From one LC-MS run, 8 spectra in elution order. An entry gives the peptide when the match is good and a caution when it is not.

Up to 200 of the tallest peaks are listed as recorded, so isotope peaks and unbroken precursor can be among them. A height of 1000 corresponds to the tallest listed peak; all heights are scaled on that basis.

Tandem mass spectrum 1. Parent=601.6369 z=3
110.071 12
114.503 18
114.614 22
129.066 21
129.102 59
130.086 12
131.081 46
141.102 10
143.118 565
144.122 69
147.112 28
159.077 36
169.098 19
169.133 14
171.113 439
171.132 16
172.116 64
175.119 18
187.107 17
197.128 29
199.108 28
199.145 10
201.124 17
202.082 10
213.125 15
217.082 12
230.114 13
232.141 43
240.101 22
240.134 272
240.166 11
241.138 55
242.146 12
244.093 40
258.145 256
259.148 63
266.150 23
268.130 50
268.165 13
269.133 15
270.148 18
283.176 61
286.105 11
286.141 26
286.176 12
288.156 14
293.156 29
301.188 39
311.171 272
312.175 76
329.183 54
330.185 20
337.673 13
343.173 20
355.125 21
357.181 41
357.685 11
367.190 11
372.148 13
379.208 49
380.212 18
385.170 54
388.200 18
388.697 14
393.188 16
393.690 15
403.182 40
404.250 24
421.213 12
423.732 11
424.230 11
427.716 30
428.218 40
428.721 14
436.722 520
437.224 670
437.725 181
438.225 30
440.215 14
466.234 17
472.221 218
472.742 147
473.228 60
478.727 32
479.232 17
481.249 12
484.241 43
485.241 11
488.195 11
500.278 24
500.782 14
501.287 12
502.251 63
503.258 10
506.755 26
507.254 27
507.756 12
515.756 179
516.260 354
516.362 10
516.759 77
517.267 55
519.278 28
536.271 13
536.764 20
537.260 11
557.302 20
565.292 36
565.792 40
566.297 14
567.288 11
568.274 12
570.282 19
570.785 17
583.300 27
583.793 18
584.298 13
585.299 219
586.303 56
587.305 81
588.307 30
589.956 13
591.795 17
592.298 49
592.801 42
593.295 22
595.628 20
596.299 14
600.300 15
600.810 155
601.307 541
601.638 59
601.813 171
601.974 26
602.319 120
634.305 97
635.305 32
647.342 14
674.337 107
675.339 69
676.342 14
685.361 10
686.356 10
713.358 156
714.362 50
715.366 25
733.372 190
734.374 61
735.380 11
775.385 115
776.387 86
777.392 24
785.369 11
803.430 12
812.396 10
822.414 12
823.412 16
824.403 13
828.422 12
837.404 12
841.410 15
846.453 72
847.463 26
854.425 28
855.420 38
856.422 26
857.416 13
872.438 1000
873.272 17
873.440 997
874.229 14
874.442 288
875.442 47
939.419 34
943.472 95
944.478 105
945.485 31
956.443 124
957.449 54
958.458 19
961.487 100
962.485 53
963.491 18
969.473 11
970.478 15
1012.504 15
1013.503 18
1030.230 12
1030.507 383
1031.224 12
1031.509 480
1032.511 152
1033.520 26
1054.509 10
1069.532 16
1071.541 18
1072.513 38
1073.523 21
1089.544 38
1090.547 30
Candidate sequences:
1) RADEIQQDIVDDKEK isolated at M+1 [almost certain, 99%]
Formula: C74H124N22O30
Calculated monoisotopic mass: 1800.8854 Da
Order not fixed by the main ion series: A2-D3, K13-E14
Ions assigned: y1-H2O = 129.102; y1-NH3 = 130.086; y1 = 147.112; y2-H2O = 258.145; y2-H2O 13C = 259.148; b5^2+ = 293.156; b3 = 343.173; b6^2+ = 357.181; b6^2+ 13C = 357.685; y6^2+ = 367.190; y3 = 404.250; b7^2+ = 421.213; y7^2+ = 423.732; y7^2+ 13C = 424.230; b4 = 472.221; b4 13C = 473.228; b8^2+ = 478.727; b8^2+ 13C = 479.232; y8^2+ = 481.249; y4-NH3 = 502.251; y4-NH3 13C = 503.258; y4 = 519.278; y9-H2O^2+ = 536.271; y9-NH3^2+ = 536.764; a5 = 557.302; b5-H2O = 567.288; b5-NH3 = 568.274; b5 = 585.299; b5 13C = 586.303; precursor-NH3^3+ = 595.628; precursor^3+ = 601.307; precursor^3+ 13C = 601.638; precursor^3+ 13C2 = 601.974; y5 = 634.305; y5 13C = 635.305; a6 = 685.361; b6 = 713.358; b6 13C = 714.362; b6 13C2 = 715.366; y6 = 733.372; y6 13C = 734.374; y6 13C2 = 735.380; y14^2+ = 823.412; b7-NH3 = 824.403; b7 = 841.410; y7 = 846.453; y7 13C = 847.463; b8-NH3 = 939.419; y8-H2O = 943.472; y8-H2O 13C = 944.478; y8-H2O 13C2 = 945.485; b8 = 956.443; b8 13C = 957.449; b8 13C2 = 958.458; y8 = 961.487; y8 13C = 962.485; y8 13C2 = 963.491; b9 = 1069.532; y9-H2O = 1071.541; y9-NH3 = 1072.513; y9-NH3 13C = 1073.523; y9 = 1089.544; y9 13C = 1090.547

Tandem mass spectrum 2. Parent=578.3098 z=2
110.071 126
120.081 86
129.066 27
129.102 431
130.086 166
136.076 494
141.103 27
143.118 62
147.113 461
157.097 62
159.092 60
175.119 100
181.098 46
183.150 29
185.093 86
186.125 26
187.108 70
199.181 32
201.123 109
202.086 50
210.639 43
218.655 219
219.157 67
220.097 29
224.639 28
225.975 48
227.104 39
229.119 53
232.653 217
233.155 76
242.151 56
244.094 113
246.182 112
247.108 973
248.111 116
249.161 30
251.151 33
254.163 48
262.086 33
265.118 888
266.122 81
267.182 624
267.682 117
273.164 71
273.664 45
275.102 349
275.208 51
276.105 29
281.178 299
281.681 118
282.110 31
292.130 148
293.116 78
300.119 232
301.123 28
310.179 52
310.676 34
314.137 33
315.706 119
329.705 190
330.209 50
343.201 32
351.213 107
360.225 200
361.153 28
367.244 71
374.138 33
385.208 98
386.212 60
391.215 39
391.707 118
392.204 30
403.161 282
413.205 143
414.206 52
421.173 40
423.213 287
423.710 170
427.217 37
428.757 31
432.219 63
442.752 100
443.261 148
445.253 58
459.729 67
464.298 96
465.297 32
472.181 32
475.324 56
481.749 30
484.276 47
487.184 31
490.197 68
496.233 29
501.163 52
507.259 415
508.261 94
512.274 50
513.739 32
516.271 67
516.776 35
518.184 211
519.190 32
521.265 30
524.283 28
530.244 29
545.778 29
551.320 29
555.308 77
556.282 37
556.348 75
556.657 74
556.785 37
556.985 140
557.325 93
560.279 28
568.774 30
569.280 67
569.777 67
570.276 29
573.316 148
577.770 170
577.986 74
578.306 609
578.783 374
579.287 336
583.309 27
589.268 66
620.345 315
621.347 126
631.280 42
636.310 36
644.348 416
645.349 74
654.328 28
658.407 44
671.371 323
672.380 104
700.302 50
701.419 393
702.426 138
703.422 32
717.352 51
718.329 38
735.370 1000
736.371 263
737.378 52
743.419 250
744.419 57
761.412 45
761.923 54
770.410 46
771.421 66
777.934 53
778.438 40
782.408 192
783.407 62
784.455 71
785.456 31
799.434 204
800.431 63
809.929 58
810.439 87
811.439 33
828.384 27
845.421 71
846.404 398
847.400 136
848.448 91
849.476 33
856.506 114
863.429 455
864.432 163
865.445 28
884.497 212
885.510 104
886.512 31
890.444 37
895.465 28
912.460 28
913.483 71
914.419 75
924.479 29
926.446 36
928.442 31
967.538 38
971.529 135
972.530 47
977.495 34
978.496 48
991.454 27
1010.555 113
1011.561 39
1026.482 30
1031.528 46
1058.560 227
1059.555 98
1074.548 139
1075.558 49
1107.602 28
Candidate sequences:
1) PSDLVAQAAQR [highly likely, 90%]
Formula: C48H82N16O17
Calculated monoisotopic mass: 1154.6044 Da
Species: Scophthalmus maximus
Order not fixed by the main ion series: A9-Q10
Ions assigned: a2 = 157.097; y1 = 175.119; b2 = 185.093; b3-H2O = 282.110; b3 = 300.119; b3 13C = 301.123; a4 = 385.208; b4 = 413.205; b4 13C = 414.206; y8^2+ = 428.757; y4 = 445.253; a5 = 484.276; b5 = 512.274; y5-NH3 = 556.282; y5 = 573.316; b6 = 583.309; y6 = 644.348; y6 13C = 645.349; y7 = 743.419; y7 13C = 744.419; b8 = 782.408; b8 13C = 783.407; y8 = 856.506; y9 = 971.529; y9 13C = 972.530; y10 = 1058.560; y10 13C = 1059.555

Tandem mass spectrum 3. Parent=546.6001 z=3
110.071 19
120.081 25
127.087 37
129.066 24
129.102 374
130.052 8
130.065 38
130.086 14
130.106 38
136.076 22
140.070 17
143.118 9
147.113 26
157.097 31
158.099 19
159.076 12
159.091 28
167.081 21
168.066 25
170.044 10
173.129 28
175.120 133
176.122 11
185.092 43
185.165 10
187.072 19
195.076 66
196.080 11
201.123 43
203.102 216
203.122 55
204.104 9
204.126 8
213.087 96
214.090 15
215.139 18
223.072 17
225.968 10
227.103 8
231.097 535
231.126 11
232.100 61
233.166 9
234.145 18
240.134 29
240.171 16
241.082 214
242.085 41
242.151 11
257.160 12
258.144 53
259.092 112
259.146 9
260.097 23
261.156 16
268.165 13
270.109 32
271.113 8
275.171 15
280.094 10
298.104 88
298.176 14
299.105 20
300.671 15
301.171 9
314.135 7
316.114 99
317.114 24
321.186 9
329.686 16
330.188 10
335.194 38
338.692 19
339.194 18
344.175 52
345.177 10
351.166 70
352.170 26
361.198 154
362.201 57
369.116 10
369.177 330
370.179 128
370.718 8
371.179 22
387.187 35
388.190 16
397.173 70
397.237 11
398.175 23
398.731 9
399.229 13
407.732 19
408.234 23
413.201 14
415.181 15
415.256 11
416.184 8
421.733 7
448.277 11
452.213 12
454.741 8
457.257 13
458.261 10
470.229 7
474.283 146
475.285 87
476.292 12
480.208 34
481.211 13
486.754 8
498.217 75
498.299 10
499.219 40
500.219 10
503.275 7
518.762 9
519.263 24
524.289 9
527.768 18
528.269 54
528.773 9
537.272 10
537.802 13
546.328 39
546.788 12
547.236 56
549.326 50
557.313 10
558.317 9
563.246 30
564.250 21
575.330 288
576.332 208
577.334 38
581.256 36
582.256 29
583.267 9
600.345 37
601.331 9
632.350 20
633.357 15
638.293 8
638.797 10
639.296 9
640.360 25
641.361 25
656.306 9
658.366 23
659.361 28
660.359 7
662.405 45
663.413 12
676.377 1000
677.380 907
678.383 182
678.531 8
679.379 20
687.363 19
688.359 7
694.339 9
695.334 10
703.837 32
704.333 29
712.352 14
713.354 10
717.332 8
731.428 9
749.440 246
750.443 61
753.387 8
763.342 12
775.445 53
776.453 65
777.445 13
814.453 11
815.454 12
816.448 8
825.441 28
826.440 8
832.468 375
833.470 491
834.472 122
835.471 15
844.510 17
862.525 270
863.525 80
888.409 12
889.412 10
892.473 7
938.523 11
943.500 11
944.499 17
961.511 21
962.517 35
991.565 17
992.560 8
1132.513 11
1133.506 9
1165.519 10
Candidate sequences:
1) MVLQNYHDVFDQK isolated at M+1 [about even, 40%]
Ions assigned: immonium H = 110.071; immonium F = 120.081; y1-H2O = 129.102; y1-NH3 = 130.086; immonium Y = 136.076; y1 = 147.113; a2 = 203.122; a2 13C = 204.126; y2-H2O = 257.160; y2-NH3 = 258.144; y2-NH3 13C = 259.146; y2 = 275.171; y4-H2O = 519.263; y4 = 537.272; y9^2+ = 583.267; y10-H2O^2+ = 638.293; y10-H2O^2+ 13C = 638.797; y10-H2O^2+ 13C2 = 639.296; y11-NH3^2+ = 695.334; y11^2+ = 703.837; y11^2+ 13C = 704.333; y12^2+ = 753.387; y7 = 888.409; y7 13C = 889.412; y9 = 1165.519

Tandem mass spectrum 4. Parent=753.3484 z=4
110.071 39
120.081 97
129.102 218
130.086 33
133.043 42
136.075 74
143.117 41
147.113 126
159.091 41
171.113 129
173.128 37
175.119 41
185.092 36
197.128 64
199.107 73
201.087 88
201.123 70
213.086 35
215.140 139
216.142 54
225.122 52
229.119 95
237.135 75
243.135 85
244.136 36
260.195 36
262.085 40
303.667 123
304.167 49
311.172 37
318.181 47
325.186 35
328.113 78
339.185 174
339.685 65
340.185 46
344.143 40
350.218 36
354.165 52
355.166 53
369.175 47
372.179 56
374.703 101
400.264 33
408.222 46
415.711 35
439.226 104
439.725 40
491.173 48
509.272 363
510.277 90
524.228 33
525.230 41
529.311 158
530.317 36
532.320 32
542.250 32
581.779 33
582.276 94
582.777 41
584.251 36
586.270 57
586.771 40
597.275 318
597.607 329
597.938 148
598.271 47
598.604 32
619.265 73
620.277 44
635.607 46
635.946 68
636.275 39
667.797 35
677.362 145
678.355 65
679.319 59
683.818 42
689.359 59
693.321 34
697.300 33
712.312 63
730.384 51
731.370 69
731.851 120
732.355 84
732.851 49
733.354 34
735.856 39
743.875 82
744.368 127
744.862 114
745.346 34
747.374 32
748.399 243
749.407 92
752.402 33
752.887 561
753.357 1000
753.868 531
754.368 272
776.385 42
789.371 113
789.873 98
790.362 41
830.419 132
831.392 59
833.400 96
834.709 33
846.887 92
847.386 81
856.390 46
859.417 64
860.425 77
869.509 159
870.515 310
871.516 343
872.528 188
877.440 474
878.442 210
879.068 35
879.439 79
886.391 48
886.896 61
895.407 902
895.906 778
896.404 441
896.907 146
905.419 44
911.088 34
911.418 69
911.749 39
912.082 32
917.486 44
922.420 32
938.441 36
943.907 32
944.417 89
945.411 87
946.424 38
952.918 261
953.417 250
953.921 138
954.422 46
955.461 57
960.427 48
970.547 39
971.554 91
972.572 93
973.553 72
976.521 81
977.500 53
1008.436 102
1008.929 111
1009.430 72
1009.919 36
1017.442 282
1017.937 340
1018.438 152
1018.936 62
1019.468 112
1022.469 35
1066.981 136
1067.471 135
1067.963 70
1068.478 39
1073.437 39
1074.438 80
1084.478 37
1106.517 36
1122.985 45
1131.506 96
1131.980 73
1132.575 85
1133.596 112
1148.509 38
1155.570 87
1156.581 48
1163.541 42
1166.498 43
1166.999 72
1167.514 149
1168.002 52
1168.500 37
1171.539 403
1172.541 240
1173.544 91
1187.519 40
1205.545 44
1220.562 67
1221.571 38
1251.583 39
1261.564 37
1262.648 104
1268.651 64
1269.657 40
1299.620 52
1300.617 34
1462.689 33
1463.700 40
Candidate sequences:
1) GPFIENGTGVMNQMSHFQSAEEMN(deam)LLK [about even, 45%]
Ions assigned: immonium H = 110.071; immonium F = 120.081; y1-H2O = 129.102; y1-NH3 = 130.086; y1 = 147.113; y2 = 260.195; y6^2+ = 374.703; y7^2+ = 439.226; y7^2+ 13C = 439.725; y10^2+ = 582.276; y10^2+ 13C = 582.777; y6-H2O = 730.384; y6-NH3 = 731.370; y6 = 748.399; y6 13C = 749.407; precursor^4+ = 753.357; y14^2+ = 833.400; b9-NH3 = 856.390; y7-H2O = 859.417; y7-NH3 = 860.425; y7 = 877.440; y7 13C = 878.442; y7 13C2 = 879.439; b10-NH3 = 955.461; b21-H2O^2+ = 1122.985; b21^2+ = 1131.980; y10 = 1163.541; b22-H2O^2+ = 1187.519

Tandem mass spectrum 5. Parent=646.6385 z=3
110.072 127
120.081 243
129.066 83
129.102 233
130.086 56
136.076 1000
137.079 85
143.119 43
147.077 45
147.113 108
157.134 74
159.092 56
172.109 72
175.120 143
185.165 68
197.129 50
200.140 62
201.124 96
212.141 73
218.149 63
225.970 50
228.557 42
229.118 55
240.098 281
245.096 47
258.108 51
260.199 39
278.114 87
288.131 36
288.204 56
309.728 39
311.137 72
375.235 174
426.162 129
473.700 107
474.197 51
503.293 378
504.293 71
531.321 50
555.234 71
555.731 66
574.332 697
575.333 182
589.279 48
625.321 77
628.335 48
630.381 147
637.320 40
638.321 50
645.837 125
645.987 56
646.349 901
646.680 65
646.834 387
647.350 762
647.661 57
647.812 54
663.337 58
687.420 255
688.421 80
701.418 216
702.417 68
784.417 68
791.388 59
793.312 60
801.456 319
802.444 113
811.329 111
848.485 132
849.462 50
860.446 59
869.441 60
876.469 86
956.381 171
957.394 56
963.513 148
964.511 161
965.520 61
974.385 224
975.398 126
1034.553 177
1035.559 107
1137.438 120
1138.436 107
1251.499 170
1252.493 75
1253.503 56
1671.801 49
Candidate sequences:
1) LDAGHDDSYYNLAQSLR [almost certain, 99%]
Formula: C83H124N24O30
Calculated monoisotopic mass: 1936.8915 Da
Order not fixed by the main ion series: L1-D2, A3-S8
Ions assigned: immonium H = 110.072; int AG = 129.066; immonium Y = 136.076; immonium Y 13C = 137.079; y1 = 175.120; a2 = 201.124; b2 = 229.118; int YN = 278.114; y2 = 288.204; y3 = 375.235; y4 = 503.293; y4 13C = 504.293; y5 = 574.332; y5 13C = 575.333; y6 = 687.420; y6 13C = 688.421; y7-NH3 = 784.417; b8-H2O = 793.312; y7 = 801.456; b8 = 811.329; b9-H2O = 956.381; y8 = 964.511; y8 13C = 965.520; b9 = 974.385; b10 = 1137.438; b10 13C = 1138.436; b11 = 1251.499; b11 13C = 1252.493; b11 13C2 = 1253.503

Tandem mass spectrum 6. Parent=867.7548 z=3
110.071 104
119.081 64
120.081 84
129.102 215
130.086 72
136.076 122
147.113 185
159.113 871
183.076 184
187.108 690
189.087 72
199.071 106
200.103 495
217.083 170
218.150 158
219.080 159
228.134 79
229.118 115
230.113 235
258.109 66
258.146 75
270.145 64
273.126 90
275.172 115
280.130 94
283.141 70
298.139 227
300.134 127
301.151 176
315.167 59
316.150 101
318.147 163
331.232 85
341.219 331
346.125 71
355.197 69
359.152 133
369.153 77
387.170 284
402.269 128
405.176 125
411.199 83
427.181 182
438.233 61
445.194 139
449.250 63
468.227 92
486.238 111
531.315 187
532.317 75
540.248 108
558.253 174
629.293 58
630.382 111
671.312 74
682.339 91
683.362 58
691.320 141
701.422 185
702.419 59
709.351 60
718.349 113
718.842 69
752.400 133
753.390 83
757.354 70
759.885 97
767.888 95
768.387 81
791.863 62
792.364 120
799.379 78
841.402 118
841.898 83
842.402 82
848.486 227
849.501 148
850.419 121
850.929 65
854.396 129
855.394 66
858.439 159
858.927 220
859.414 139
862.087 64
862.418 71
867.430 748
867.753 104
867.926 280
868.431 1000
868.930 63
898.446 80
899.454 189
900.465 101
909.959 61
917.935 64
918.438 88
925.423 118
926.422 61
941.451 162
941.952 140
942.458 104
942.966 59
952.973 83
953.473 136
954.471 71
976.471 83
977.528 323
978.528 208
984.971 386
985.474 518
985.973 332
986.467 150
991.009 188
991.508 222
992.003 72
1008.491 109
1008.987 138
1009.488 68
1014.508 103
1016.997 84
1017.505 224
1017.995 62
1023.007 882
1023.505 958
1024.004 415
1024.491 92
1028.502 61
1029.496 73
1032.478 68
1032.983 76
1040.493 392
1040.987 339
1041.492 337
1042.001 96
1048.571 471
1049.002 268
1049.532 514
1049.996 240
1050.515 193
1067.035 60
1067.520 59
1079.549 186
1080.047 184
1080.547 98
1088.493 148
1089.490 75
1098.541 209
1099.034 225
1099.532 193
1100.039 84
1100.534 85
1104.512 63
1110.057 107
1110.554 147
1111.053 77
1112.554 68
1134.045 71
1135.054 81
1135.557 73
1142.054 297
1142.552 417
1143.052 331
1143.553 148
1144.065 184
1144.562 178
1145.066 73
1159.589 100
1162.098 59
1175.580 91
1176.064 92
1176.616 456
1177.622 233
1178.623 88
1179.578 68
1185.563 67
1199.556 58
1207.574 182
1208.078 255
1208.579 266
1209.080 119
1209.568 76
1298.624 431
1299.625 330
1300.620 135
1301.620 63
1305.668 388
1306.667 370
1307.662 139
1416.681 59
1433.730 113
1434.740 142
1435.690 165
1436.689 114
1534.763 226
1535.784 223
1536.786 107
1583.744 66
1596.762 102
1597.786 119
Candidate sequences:
1) SVMSVQSSLVM(ox)HPIYAYGTEEQK isolated at M+1 [almost certain, 99%]
Formula: C113H178N28O38S2
Calculated monoisotopic mass: 2599.2298 Da
Order not fixed by the main ion series: S1-V2, S8-L9, P13-I14, G18-E21
Ions assigned: immonium H = 110.071; y1-H2O = 129.102; y1-NH3 = 130.086; immonium Y = 136.076; y1 = 147.113; a2 = 159.113; b2 = 187.108; y2-NH3 = 258.146; y2 = 275.172; b3-H2O = 300.134; int SVQ = 315.167; b3 = 318.147; b4-H2O = 387.170; b4 = 405.176; b5-H2O = 486.238; y6 = 691.320; y12-H2O^2+ = 709.351; y12^2+ = 718.349; y13^2+ = 791.863; y13^2+ 13C = 792.364; y14^2+ = 841.402; y14^2+ 13C = 841.898; y14^2+ 13C2 = 842.402; y7 = 854.396; y7 13C = 855.394; y8 = 925.423; y8 13C = 926.422; y16^2+ = 941.451; y16^2+ 13C = 941.952; y16^2+ 13C2 = 942.458; y16^2+ 13C3 = 942.966; y17-CH4SO^2+ = 952.973; y17-CH4SO^2+ 13C = 953.473; y17-NH3^2+ = 976.471; y17^2+ = 984.971; y17^2+ 13C = 985.474; y17^2+ 13C2 = 985.973; y17^2+ 13C3 = 986.467; y18-CH4SO^2+ = 1016.997; y18-CH4SO^2+ 13C = 1017.505; y18-NH3^2+ = 1040.493; y18-NH3^2+ 13C = 1040.987; y18-NH3^2+ 13C2 = 1041.492; y18-NH3^2+ 13C3 = 1042.001; y18^2+ = 1049.002; y9 = 1088.493; y9 13C = 1089.490; y19^2+ = 1098.541; y19^2+ 13C = 1099.034; y19^2+ 13C2 = 1099.532; y19^2+ 13C3 = 1100.039; y20-CH4SO^2+ = 1110.057; y20-CH4SO^2+ 13C = 1110.554; y20-CH4SO^2+ 13C2 = 1111.053; y20^2+ = 1142.054; y20^2+ 13C = 1142.552; y20^2+ 13C2 = 1143.052; y20^2+ 13C3 = 1143.553; y21-CH4SO^2+ = 1175.580; y21^2+ = 1207.574; y21^2+ 13C = 1208.078; y21^2+ 13C2 = 1208.579; y21^2+ 13C3 = 1209.080; y11 = 1298.624; y11 13C = 1299.625; precursor^2+ = 1300.620; y12 = 1435.690; y12 13C = 1436.689

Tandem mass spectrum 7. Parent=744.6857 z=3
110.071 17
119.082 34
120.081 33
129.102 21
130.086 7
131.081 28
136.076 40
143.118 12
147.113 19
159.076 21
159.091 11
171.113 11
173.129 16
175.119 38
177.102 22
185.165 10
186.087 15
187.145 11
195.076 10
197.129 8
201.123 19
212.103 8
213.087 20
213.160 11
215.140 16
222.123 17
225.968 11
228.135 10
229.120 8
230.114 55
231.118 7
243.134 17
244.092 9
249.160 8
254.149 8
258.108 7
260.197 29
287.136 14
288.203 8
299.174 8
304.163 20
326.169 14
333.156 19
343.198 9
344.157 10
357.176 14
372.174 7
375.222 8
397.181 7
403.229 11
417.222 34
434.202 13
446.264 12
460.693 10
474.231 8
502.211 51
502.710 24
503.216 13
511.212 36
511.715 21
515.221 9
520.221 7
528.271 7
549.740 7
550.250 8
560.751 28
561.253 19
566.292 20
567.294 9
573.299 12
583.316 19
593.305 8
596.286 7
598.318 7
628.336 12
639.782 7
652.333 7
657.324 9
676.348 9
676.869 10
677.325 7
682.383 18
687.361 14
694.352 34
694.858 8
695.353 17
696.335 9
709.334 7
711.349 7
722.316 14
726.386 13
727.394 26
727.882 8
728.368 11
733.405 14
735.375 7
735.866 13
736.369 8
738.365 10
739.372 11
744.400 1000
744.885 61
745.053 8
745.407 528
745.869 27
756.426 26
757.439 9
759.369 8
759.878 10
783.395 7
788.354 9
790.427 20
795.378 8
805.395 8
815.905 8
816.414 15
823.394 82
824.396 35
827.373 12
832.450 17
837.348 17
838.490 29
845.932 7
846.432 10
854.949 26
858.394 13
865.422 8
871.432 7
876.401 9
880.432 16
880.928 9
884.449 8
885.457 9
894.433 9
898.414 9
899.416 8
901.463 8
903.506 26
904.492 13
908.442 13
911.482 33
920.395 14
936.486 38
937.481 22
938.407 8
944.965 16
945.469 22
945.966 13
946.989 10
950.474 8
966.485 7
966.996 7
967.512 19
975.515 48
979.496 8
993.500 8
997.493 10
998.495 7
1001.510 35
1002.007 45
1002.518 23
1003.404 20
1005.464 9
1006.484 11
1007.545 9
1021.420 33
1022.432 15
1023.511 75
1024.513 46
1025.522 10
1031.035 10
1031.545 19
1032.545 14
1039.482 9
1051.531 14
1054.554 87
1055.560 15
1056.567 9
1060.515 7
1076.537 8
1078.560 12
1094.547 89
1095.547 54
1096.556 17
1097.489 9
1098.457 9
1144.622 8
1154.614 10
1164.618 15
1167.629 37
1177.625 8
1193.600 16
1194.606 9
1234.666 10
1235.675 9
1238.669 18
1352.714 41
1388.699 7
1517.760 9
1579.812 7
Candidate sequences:
1) (cam)-FQTSNSDTTVASLEQYVER [more likely than not, 70%]
Ions assigned: immonium F = 120.081; immonium Y = 136.076; y1 = 175.119; a1 = 177.102; y2-NH3 = 287.136; y2 = 304.163; b2 = 333.156; y3 = 403.229; b3 = 434.202; y4 = 566.292; y4 13C = 567.294; y5-H2O = 676.348; y5-NH3 = 677.325; y5 = 694.352; y5 13C = 695.353; b6 = 722.316; y6 = 823.394; y6 13C = 824.396; y7 = 936.486; y7 13C = 937.481; y18-H2O^2+ = 1005.464; y8-NH3 = 1006.484; b9-H2O = 1021.420; b9-H2O 13C = 1022.432; y8 = 1023.511; y8 13C = 1024.513; y8 13C2 = 1025.522; y9-H2O = 1076.537; y9 = 1094.547; y9 13C = 1095.547; y9 13C2 = 1096.556

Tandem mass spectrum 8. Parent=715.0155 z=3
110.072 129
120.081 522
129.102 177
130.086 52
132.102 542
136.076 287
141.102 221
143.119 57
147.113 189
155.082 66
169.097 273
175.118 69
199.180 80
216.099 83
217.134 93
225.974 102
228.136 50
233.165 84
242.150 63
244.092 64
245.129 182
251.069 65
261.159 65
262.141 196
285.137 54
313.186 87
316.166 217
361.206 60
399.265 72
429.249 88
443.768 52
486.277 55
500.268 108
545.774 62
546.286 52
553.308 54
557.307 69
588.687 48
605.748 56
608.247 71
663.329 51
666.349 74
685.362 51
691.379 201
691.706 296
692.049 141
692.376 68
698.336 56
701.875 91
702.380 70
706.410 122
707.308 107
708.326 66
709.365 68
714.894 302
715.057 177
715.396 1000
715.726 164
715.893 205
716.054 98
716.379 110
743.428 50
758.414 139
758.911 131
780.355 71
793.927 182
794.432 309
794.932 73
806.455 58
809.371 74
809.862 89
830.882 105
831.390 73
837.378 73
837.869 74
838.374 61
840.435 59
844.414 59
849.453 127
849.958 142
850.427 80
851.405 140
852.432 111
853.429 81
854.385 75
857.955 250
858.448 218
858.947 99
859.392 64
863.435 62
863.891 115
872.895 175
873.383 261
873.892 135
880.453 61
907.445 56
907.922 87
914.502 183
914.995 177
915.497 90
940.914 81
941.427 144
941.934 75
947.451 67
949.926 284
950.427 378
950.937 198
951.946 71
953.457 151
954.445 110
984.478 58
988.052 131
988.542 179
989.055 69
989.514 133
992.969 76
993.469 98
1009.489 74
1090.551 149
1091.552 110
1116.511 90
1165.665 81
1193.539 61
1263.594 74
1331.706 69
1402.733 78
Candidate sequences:
1) SGPNDHVFVYFTDHGAPGIL [almost certain, 99%]
Formula: C99H139N25O29
Calculated monoisotopic mass: 2142.0171 Da
Order not fixed by the main ion series: S1-H6, T12-G15, P17-G18
Ions assigned: immonium H = 110.072; immonium F = 120.081; y1 = 132.102; immonium Y = 136.076; y4 = 399.265; b6 = 608.247; b7 = 707.308; b15^2+ = 837.378; b8 = 854.385; b16-H2O^2+ = 863.891; b16^2+ = 872.895; y9 = 880.453; b18-H2O^2+ = 940.914; b18-NH3^2+ = 941.427; b18-NH3^2+ 13C = 941.934; b18^2+ = 949.926; b18^2+ 13C = 950.427; b9 = 953.457; b10 = 1116.511; b11 = 1263.594

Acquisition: The biological source of the sample is Scophthalmus maximus. Conditions of this sample: material: liver lipid droplets; time: 48 hours post-injection; treatment: PBS injection (control). Digestion protease: trypsin. Which instrument and fragmentation? Q Exactive HF and HCD.